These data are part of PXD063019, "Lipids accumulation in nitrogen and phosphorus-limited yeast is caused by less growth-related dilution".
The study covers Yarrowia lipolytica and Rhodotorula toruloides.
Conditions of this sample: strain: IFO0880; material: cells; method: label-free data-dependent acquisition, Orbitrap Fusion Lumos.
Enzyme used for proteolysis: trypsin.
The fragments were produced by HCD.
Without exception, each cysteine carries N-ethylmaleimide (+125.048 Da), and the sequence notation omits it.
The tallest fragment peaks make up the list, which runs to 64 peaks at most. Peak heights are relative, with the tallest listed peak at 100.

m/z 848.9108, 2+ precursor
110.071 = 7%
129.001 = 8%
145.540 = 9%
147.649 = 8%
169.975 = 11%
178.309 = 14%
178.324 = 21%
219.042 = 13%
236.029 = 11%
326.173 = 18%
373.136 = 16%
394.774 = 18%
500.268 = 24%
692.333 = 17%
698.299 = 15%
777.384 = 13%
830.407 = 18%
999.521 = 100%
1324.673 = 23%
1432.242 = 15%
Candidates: {"DQEPEVPPLPEQYR": "possible"}
Precursor neutral mass: 1695.807 Da
Marked peaks: 999.521: y8; 500.268: y8(2+); 1324.673: y11; 692.333: y5; 373.136: b3; 698.299: b6